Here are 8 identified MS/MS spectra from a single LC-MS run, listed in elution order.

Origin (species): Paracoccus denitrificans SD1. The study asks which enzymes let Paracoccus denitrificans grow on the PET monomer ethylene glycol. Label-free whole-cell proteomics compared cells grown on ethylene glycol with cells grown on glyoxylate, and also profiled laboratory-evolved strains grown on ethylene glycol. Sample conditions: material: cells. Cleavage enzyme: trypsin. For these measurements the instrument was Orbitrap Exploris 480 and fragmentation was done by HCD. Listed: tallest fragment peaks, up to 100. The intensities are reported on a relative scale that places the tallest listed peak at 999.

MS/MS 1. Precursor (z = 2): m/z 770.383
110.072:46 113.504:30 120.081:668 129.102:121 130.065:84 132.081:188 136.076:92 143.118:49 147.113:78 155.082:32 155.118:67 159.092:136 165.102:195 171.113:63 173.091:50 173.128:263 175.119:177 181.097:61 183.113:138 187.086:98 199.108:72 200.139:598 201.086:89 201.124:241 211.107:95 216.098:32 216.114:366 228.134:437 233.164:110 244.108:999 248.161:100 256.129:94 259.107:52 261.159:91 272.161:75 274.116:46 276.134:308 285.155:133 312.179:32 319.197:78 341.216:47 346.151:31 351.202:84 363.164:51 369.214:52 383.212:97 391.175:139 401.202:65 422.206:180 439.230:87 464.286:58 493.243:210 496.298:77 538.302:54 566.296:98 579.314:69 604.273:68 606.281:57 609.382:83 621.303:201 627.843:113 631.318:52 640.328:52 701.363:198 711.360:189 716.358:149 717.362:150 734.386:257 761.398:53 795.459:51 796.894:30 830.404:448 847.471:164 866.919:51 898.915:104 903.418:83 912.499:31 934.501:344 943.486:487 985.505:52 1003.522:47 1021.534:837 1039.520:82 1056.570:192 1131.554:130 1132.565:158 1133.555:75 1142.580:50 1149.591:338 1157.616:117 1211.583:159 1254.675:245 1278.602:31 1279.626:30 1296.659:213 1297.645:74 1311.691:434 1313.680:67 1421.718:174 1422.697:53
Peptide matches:
* GWFQSSLLQACATK (confidence 90%)
From protein: Isoleucine--tRNA ligase (ileS, A1B835) | Position in protein: 630-643 | Organism: Paracoccus denitrificans | Measured neutral mass: 1538.751 Da
Labelled peaks: b2 (244.108), y10 (1021.534), immonium F (120.081), a2 (216.114), y9 (934.501), y11 (1149.591), y7 (734.386), y12 (1296.659), y5 (493.243), y6 (621.303), y4 (422.206), y8 (847.471), y11-NH3 (1132.565), y7-NH3 (717.362), b3 (391.175), immonium W (159.092), y1-H2O (129.102), y2 (248.161), y11-H2O++ (566.296), y1 (147.113), y3 (319.197), y6-NH3 (604.273), int FQS (363.164), y10-H2O (1003.522), y12-NH3 (1279.626)
Probable co-eluting peptide: NLGPTLIEYVTYR [z=2] - y1 (175.119), b2 (228.134), b3 (285.155), y3 (439.230), y5 (701.363), y6 (830.404), y7 (943.486), y8 (1056.570), y9 (1157.616), y10 (1254.675), y11 (1311.691)

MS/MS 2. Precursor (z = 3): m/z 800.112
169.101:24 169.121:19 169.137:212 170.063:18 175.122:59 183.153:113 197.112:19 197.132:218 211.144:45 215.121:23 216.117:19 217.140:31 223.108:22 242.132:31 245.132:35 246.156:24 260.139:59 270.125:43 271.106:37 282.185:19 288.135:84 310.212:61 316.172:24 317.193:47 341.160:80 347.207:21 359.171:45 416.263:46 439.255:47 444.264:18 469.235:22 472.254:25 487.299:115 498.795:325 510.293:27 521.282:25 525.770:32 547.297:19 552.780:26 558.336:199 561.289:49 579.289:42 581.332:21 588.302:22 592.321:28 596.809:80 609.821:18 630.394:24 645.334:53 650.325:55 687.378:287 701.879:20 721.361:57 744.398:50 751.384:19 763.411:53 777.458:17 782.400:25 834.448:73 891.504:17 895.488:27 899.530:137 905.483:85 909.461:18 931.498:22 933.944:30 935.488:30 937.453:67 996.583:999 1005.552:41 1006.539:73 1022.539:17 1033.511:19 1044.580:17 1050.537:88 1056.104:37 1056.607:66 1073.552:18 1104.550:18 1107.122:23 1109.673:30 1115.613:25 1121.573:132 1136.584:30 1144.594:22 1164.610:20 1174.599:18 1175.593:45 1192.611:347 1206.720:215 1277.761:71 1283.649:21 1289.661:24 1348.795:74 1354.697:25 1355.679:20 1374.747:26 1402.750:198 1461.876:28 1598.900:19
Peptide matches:
* WTAIEAQHLAAPIPVIEAAVAAR (confidence 99%)
Backbone bonds with an ion: 16 of 22 | From protein: 6-phosphogluconate dehydrogenase, decarboxylating (Pden_2393, A1B4N7) | Position in protein: 266-288 | Organism: Paracoccus denitrificans | Measured neutral mass: 2397.314 Da | Stretches of unproven order: W1-T2, E5-H8, V15-I16, A22-R23
Labelled peaks: y10 (996.583), b11 (1192.611), y10++ (498.795), y7 (687.378), y12 (1206.720), y6 (558.336), b13 (1402.750), y9 (899.530), b10 (1121.573), y5 (487.299), b9 (1050.537), b2 (288.135), b3-H2O (341.160), b11++ (596.809), y14 (1348.795), y13 (1277.761), b8 (937.453), y21++ M+1 (1056.607), int IPV (310.212), a2 (260.139), b12++ (645.334), b10++ (561.289), y3 (317.193), int PVIE (439.255), y4 (416.263), b11-NH3 (1175.593), int PI (211.144), b3 (359.171), b2-H2O (270.125), y21++ (1056.104), b9++ (525.770), y11 (1109.673), y15 (1461.876), int PVIEA (510.293), b10-NH3++ (552.780), a13 (1374.747), b4 (472.254), y2 (246.156), b12 (1289.661), b8++ (469.235), int PVIEAA (581.332), b13++ (701.879), a11 (1164.610), b9-NH3 (1033.511), a8 (909.461), b10-NH3 (1104.550), b11-H2O (1174.599), a9 (1022.539)
Probable co-eluting peptide: LMAFMNNFGLITAR [z=2] - b2 (245.132), y6 (630.394), y7 (777.458), y8 (891.504), y9 (1005.552), y10 (1136.584), y11 (1283.649), y12 (1354.697)

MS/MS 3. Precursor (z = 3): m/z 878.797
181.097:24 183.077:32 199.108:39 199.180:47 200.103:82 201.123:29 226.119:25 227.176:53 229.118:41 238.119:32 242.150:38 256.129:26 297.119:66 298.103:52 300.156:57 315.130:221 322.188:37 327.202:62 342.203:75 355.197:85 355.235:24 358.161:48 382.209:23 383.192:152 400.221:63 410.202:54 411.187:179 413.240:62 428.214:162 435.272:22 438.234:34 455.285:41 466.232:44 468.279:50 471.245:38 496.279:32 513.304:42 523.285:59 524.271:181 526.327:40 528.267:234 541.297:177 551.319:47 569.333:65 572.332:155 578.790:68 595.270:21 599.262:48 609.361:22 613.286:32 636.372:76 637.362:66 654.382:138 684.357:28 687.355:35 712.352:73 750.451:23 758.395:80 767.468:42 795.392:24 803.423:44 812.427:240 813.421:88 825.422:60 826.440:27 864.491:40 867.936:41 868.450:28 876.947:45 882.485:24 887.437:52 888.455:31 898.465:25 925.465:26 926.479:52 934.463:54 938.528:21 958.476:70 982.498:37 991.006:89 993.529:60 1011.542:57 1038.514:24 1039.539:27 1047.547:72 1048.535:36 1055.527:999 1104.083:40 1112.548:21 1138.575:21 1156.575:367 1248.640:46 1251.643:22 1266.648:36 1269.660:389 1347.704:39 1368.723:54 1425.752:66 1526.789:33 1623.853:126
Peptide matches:
* QADILILDEPTGVLTPAEADHLFR (confidence 99%)
Backbone bonds with an ion: 21 of 23 | From protein: Nucleoside ABC transporter ATP-binding protein (Pden_0527, A1AZE5) | Position in protein: 166-189 | Organism: Paracoccus denitrificans | Measured neutral mass: 2633.369 Da | Stretches of unproven order: Q1-A2, F23-R24
Labelled peaks: y9 (1055.527), y11 (1269.660), y10 (1156.575), y15++ (812.427), y9++ (528.267), b3 (315.130), b5-NH3 (524.271), b4-NH3 (411.187), b5 (541.297), b4 (428.214), y4 (572.332), b6 (654.382), y15 (1623.853), y18++ (991.006), int PTGV (355.197), b2 (200.103), y6 (758.395), b6-H2O (636.372), int DIL (342.203), y19++ (1047.547), y8 (958.476), y10++ (578.790), b3-H2O (297.119), b6-NH3 (637.362), y13 (1425.752), int PTGVLT (569.333), a4 (400.221), int ADIL (413.240), b9-H2O (993.529), b5-H2O (523.285), b9 (1011.542), int ADI (300.156), b4-H2O (410.202), y17++ (934.463), y12 (1368.723), int IL (227.176), y7 (887.437), b3-NH3 (298.103), int PTGVL (468.279), int LDE (358.161), int IL-CO (199.180), b12-H2O (1248.640), y16++ (876.947), y15-H2O++ (803.423), a5 (513.304), b7 (767.468), int DI (229.118), int DILI (455.285), y16-H2O++ (867.936), b8-H2O (864.491), y20++ (1104.083), int PT (199.108), b13-H2O (1347.704), int ILDE (471.245), y2 (322.188), y18-NH3++ (982.498), b12 (1266.648), y5 (687.355), y14 (1526.789), b2-NH3 (183.077), int PTG-H2O (238.119), int DI-CO (201.123), int PTG (256.129), y17-H2O++ (925.465), y9-NH3 (1038.514), int PT-H2O (181.097), b8 (882.485), y3 (435.272), y11-H2O (1251.643), y10-H2O (1138.575)

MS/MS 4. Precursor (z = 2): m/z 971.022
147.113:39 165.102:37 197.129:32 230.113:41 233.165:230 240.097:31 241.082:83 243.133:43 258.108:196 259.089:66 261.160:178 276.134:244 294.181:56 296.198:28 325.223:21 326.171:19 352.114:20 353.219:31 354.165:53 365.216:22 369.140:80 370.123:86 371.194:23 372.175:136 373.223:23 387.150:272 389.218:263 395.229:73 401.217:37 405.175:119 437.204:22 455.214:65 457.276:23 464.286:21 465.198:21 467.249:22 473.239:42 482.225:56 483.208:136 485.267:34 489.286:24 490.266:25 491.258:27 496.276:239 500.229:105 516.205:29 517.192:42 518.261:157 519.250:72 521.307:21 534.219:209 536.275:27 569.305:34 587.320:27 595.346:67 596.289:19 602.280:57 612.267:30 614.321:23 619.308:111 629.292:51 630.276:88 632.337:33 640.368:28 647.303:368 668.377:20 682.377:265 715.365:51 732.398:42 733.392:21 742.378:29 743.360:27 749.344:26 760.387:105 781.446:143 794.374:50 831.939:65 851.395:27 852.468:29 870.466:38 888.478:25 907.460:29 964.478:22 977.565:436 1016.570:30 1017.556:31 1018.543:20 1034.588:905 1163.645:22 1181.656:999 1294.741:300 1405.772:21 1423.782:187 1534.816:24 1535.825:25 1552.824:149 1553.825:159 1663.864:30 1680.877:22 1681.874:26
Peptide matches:
* IFQEEIFGPVVSVTTFK (confidence 99%)
Backbone bonds with an ion: 14 of 16 | From protein: Aldehyde dehydrogenase (adh, A1B4L2) | Position in protein: 400-416 | Organism: Paracoccus denitrificans | Measured neutral mass: 1940.029 Da | Stretches of unproven order: I1-F2, P9-V10
Labelled peaks: y11 (1181.656), y10 (1034.588), y9 (977.565), b5 (647.303), y12 (1294.741), int QEE (387.150), y6 (682.377), b3 (389.218), int FQ (276.134), y4 (496.276), a2 (233.165), int FQEE (534.219), int QE (258.108), y13 (1423.782), b2 (261.160), y14 M+1 (1553.825), b4 (518.261), y14 (1552.824), y7 (781.446), int EEI (372.175), int FQE (405.175), a5 (619.308), b6 (760.387), b5-NH3 (630.276), int QEE-H2O (369.140), y3 (395.229), y5 (595.346), y15-H2O++ (831.939), y2 (294.181), int EEI-H2O (354.165), b5-H2O (629.292), int EI (243.133), int QE-CO (230.113), y1 (147.113), int FGPV (401.217), int PV (197.129), int QE-H2O (240.097), y10-NH3 (1017.556), int GPVV (353.219), y15-NH3 (1663.864), y10-H2O (1016.570), b7 (907.460), b6-H2O (742.378), int PVV (296.198), b6-NH3 (743.360), y15 M+1 (1681.874), a4 (490.266), y14-H2O M+1 (1535.825), y14-H2O (1534.816), y9++ (489.286), y15 (1680.877), y11-H2O (1163.645), b8 (964.478), y13-H2O (1405.772)

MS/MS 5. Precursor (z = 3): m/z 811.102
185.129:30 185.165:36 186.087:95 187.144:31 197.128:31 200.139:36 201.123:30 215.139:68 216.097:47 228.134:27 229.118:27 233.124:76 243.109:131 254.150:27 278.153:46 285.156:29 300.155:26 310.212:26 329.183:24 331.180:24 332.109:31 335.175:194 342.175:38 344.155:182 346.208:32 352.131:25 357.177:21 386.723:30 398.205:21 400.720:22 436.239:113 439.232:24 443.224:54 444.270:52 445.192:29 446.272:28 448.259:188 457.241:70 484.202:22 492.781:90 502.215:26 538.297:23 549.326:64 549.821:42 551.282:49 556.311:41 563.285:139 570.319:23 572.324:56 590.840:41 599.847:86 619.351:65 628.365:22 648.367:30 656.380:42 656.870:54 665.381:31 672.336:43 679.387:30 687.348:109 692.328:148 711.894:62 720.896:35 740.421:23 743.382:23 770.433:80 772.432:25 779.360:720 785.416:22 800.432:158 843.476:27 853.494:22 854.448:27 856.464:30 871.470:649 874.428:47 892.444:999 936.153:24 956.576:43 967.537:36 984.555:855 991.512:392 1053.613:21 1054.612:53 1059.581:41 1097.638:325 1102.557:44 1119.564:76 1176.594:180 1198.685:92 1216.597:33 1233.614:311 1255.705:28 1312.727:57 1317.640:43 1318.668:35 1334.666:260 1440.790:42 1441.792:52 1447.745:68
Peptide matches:
* KAMLQDIAILTGGQVISEDLGMK (confidence 99%)
Backbone bonds with an ion: 19 of 22 | From protein: Chaperonin GroEL (groEL1, A1B877) | Position in protein: 286-308 | Organism: Paracoccus denitrificans | Measured neutral mass: 2430.284 Da | Stretches of unproven order: K1-A2, L4-Q5, M22-K23
Labelled peaks: y8 (892.444), b9 (984.555), y7 (779.360), b8 (871.470), y9 (991.512), b10 (1097.638), y12 (1233.614), y13 (1334.666), y3 (335.175), y4 (448.259), int TGGQ (344.155), y11 (1176.594), b7 (800.432), y6 (692.328), y5 (563.285), int GGQ (243.109), b8++ (436.239), b6 (687.348), int GQ (186.087), b11 (1198.685), b9++ (492.781), b11++ (599.847), b15++ (770.433), y10 (1119.564), int LT (215.139), y14 (1447.745), b12-H2O++ (619.351), b10++ (549.326), b14-H2O++ (711.894), b13 (1312.727), b5 (572.324), b13++ (656.870), b14 M+1 (1441.792), y10-H2O++ (551.282), y8-H2O (874.428), int TGG (216.097), y2 (278.153), y13-NH3 (1317.640), b14 (1440.790), b11-H2O++ (590.840), int GGQV (342.175), b2 (200.139), b14++ (720.896), y12-NH3 (1216.597), int SED (332.109), int LT-CO (187.144), int LT-H2O (197.128), int IA (185.129), int IS (201.123), int ISED (445.192), int GQV (285.156), b12 (1255.705), int QV (228.134), b8-NH3 (854.448), int DI (229.118), a8 (843.476), int DIA (300.155), b3 (331.180), int LTGG (329.183), b7++ (400.720), int LQD (357.177)

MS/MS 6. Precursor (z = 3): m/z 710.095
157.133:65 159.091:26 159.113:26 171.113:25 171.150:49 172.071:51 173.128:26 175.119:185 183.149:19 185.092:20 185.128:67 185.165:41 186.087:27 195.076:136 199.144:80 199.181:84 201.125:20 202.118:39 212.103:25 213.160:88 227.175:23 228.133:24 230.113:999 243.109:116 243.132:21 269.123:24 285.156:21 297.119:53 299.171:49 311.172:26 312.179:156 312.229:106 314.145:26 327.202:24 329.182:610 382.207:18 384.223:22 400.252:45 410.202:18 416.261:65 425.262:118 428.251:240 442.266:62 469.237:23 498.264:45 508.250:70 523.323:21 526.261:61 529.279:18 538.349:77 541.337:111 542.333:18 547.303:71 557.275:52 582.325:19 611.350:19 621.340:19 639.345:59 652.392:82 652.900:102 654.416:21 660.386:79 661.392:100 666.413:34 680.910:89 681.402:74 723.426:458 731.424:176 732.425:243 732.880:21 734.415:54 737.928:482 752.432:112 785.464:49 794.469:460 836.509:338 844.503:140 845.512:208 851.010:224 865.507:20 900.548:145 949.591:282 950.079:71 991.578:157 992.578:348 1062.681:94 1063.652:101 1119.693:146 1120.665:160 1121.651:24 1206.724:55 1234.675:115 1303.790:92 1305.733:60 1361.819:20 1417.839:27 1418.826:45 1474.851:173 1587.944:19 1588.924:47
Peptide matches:
* TQVVIIGGGPSGLLLGQLLHR (confidence 90%)
Backbone bonds with an ion: 19 of 20 | From protein: 4-hydroxybenzoate 3-monooxygenase (Pden_3490, A1B7R6) | Position in protein: 3-23 | Organism: Paracoccus denitrificans | Measured neutral mass: 2127.263 Da | Stretches of unproven order: T1-Q2
Labelled peaks: b2 (230.113), b3 (329.182), y15++ (737.928), y16++ (794.469), y6 (723.426), y7 (836.509), y8 (949.591), b4 (428.251), y17++ (851.010), y1 (175.119), y15 (1474.851), y2 (312.179), y10 (1119.693), y18++ (900.548), y3 (425.262), b5 (541.337), int VVI (312.229), y12++ M+1 (652.900), y9 (1062.681), y12 (1303.790), y13++ (680.910), int VI (213.160), int II-CO (199.181), y12++ (652.392), int VV (199.144), y4 (538.349), y19++ (950.079), y11 (1206.724), int GGG (172.071), y16-H2O++ (785.464), int LGQ (299.171), int VV-CO (171.150), a4 (400.252), int VI-CO (185.165), a2 (202.118), y5 (666.413), int GQ (186.087), y14 (1417.839), b3-H2O (311.172), b2-H2O (212.103), int IG (171.113), int GGGP (269.123), int QV (228.133), int QVV (327.202), int II (227.175), b6 (654.416), b5-H2O (523.323), int IGGG (285.156), int PS (185.092), y16 (1587.944)

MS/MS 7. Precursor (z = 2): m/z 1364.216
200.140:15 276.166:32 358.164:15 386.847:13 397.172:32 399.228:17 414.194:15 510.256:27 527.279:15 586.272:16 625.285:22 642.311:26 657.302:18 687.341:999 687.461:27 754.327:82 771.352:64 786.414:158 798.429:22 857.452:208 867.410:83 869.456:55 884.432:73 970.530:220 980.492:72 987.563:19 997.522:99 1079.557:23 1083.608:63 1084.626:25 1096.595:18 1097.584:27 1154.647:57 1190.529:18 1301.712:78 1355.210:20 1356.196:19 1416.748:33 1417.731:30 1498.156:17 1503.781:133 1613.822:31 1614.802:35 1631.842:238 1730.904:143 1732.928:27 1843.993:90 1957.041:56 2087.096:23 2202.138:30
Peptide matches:
* QVADLDELLVQSDFAIIAVPGGAETR (confidence 99%)
Backbone bonds with an ion: 17 of 25 | From protein: D-isomer specific 2-hydroxyacid dehydrogenase, NAD-binding protein (Pden_2196, A1B444) | Position in protein: 188-213 | Organism: Paracoccus denitrificans | Measured neutral mass: 2726.417 Da | Stretches of unproven order: Q1-D4, P20-E24, T25-R26
Labelled peaks: y7 (687.341), y16 (1631.842), y10 (970.530), y9 (857.452), y8 (786.414), y17 (1730.904), y15 (1503.781), b9 (997.522), y18 (1843.993), b8-NH3 (867.410), b7-NH3 (754.327), y13 (1301.712), b8 (884.432), b9-NH3 (980.492), b7 (771.352), y11 (1083.608), y12 (1154.647), y19 (1957.041), y16-NH3 (1614.802), y14 (1416.748), b4-NH3 (397.172), y2 (276.166), y16-H2O (1613.822), b5-NH3 (510.256), b6 (642.311), b10-NH3 (1079.557), b6-NH3 (625.285), prec-H2O++ (1355.210), b10 (1096.595), a2 (200.140), int LDE (358.164), b5 (527.279), b4 (414.194)

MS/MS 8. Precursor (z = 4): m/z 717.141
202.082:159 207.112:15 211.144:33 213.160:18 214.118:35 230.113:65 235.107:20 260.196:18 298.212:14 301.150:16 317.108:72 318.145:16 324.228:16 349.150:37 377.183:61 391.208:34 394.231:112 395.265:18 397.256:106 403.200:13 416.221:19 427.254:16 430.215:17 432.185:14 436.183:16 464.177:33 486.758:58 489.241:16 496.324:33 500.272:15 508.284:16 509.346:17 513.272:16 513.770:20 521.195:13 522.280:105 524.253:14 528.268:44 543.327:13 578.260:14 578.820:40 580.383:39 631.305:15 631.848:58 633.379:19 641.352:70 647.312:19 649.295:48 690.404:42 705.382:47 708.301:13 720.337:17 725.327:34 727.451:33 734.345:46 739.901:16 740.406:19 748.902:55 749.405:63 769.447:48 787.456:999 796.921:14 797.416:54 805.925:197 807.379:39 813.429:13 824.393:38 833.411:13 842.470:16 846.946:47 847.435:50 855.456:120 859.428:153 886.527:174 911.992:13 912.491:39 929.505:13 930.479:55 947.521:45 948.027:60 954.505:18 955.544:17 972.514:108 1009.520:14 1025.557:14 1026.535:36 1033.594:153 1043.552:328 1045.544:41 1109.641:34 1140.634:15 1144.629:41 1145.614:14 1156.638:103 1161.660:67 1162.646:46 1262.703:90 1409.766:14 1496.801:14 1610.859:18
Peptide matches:
* NSDFGKPIIAIVNSFTQFVPGHVHLK (confidence 99%)
Backbone bonds with an ion: 22 of 25 | From protein: Dihydroxy-acid dehydratase (ilvD, A1B673) | Position in protein: 29-54 | Organism: Paracoccus denitrificans | Measured neutral mass: 2864.535 Da | Stretches of unproven order: N1-S2, P7-I8, L25-K26
Labelled peaks: y7 (787.456), b10 (1043.552), y14++ (805.925), y8 (886.527), b2 (202.082), b8 (859.428), y9 (1033.594), y15++ (855.456), y7++ (394.231), b9 (972.514), y3 (397.256), b10++ (522.280), b11 (1156.638), y11 (1262.703), b3 (317.108), int PGHVHL (641.352), y10 (1161.660), int TQ (230.113), y13++ M+1 (749.405), int FTQ (377.183), y17++ M+1 (948.027), b9++ (486.758), y11++ (631.848), y13++ (748.902), y14-NH3++ (797.416), b6 (649.295), y15-NH3++ (846.946), y12++ (705.382), y17++ (947.521), int PGHVH (528.268), y6 (690.404), y10-NH3 (1144.629), b11++ (578.820), int NSF (349.150), b10-NH3 (1026.535), int VN (214.118), int VPGH (391.208), int PI (211.144), b4 (464.177), y4 (496.324), int SF (235.107), b10-NH3++ (513.770), y13-H2O++ M+1 (740.406), y5 (633.379), y14 (1610.859), int IV (213.160), b9-H2O (954.505), int PIIA (395.265), y2 (260.196), b8++ (430.215), b10-H2O++ (513.272), int VNS (301.150), a4 (436.183), int PII (324.228), y13-H2O++ (739.901), int SF-CO (207.112), int IIA (298.212), int FTQF (524.253), y12 (1409.766), y13 (1496.801), y14-H2O++ (796.921), y16++ (911.992), b5 (521.195)